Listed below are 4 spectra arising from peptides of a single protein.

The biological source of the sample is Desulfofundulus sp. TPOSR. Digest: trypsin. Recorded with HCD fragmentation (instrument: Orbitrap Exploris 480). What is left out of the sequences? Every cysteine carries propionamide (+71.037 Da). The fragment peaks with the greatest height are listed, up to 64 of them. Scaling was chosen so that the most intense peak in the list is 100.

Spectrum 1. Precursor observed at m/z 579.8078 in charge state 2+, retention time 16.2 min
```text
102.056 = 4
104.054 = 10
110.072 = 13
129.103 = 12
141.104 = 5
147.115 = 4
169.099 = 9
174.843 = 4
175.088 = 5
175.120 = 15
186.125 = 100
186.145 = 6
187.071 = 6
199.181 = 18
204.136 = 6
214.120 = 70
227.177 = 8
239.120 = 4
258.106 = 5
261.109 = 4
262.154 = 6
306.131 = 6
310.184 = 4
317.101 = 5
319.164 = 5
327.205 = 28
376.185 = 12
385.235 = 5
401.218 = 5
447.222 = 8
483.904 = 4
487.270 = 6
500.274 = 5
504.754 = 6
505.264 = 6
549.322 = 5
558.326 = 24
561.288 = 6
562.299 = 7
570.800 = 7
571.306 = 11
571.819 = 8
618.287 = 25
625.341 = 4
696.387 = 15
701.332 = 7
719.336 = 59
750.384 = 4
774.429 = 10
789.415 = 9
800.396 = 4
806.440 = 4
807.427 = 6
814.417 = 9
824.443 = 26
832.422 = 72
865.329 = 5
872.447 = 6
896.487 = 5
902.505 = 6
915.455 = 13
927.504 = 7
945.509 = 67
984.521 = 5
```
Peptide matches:
1. NVILTGNAGDGK	probable
Peak identities:
| m/z | ion |
|---|---|
| 186.125 | a2 |
| 832.422 | y9 |
| 214.120 | b2 |
| 945.509 | y10 |
| 719.336 | y8 |
| 327.205 | b3 |
| 618.287 | y7 |
| 199.181 | int. IL-28 |
| 376.185 | y4 |
| 129.103 | y1-18 |
| 571.306 | precursor-17(2+) |
| 814.417 | y9-18 |
| 227.177 | int. IL |
| 447.222 | y5 |
| 701.332 | y8-18 |
| 927.504 | y10-18 |
| 204.136 | y2 |
| 319.164 | y3 |
| 147.115 | y1 |

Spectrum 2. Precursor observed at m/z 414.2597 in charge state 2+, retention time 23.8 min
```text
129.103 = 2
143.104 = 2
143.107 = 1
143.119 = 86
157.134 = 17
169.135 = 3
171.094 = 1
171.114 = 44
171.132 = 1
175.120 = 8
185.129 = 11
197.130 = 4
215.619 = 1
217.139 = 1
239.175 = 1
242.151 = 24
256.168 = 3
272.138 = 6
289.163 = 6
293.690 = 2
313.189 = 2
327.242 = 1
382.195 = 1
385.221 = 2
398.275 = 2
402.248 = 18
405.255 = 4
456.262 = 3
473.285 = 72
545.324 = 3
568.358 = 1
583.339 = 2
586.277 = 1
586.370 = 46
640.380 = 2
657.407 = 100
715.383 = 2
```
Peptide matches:
1. GIALALNR	secure
Peak identities:
| m/z | ion |
|---|---|
| 657.407 | y6 |
| 143.119 | a2 |
| 473.285 | y4 |
| 586.370 | y5 |
| 171.114 | b2 |
| 242.151 | b3 |
| 402.248 | y3 |
| 157.134 | int. IA-28 |
| 185.129 | int. IA |
| 175.120 | y1 |
| 272.138 | y2-17 |
| 289.163 | y2 |
| 405.255 | precursor-18(2+) |
| 256.168 | int. ALA |
| 456.262 | y4-17 |
| 385.221 | y3-17 |
| 640.380 | y6-17 |
| 293.690 | y5(2+) |

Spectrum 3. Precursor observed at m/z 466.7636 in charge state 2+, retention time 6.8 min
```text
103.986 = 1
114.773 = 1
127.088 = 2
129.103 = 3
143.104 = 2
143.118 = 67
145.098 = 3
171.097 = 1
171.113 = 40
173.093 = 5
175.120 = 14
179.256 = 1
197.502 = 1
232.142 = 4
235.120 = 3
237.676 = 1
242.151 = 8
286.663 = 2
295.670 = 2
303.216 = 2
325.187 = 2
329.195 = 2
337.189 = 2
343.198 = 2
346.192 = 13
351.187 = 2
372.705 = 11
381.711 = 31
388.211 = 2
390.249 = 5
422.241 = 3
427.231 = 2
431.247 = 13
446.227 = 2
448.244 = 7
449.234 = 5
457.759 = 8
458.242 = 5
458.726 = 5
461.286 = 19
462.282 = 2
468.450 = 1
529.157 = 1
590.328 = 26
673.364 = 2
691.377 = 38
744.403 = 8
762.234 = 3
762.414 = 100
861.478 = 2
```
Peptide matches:
1. AVATEASKR	secure
Peak identities:
| m/z | ion |
|---|---|
| 762.414 | y7 |
| 143.118 | a2 |
| 171.113 | b2 |
| 691.377 | y6 |
| 381.711 | y7(2+) |
| 590.328 | y5 |
| 461.286 | y4 |
| 175.120 | y1 |
| 346.192 | y6(2+) |
| 431.247 | y8(2+) |
| 372.705 | y7-18(2+) |
| 744.403 | y7-18 |
| 242.151 | b3 |
| 457.759 | precursor-18(2+) |
| 173.093 | int. AT |
| 390.249 | y3 |
| 145.098 | int. AT-28 |
| 422.241 | y8-18(2+) |
| 303.216 | y2 |
| 295.670 | y5(2+) |
| 286.663 | y5-18(2+) |
| 343.198 | b4 |
| 337.189 | y6-18(2+) |
| 673.364 | y6-18 |
| 861.478 | y8 |
| 325.187 | b4-18 |

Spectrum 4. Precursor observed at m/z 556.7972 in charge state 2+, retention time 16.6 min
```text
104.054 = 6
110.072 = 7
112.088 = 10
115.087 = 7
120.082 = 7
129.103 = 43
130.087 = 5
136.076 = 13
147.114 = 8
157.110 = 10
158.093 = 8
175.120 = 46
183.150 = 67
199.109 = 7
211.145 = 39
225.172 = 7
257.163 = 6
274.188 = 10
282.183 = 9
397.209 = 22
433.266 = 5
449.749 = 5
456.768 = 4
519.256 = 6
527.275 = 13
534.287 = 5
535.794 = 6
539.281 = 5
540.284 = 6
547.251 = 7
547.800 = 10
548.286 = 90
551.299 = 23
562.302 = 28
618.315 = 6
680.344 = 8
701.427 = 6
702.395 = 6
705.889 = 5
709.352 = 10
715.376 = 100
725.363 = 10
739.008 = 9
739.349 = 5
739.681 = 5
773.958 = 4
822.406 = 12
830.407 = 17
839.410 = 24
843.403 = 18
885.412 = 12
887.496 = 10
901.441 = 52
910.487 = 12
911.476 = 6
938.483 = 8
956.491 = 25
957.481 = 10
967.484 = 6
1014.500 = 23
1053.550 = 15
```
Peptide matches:
1. RLYEYNVR	secure
Peak identities:
| m/z | ion |
|---|---|
| 548.286 | precursor-17(2+) |
| 175.120 | y1 |
| 562.302 | b4 |
| 956.491 | y7 |
| 839.410 | b6 |
| 551.299 | y4 |
| 843.403 | y6 |
| 136.076 | immonium Y |
| 910.487 | a7 |
| 274.188 | y2 |
| 547.800 | precursor-18(2+) |
| 725.363 | b5 |
| 112.088 | immonium R-17 |
| 157.110 | y1-18 |
| 938.483 | b7 |
| 158.093 | y1-17 |
| 680.344 | y5 |
| 257.163 | y2-17 |
| 433.266 | b3 |

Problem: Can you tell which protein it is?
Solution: Serine/threonine protein kinase (SAMN02745219_01084, A0A1M6E0S9, Desulfofundulus thermosubterraneus).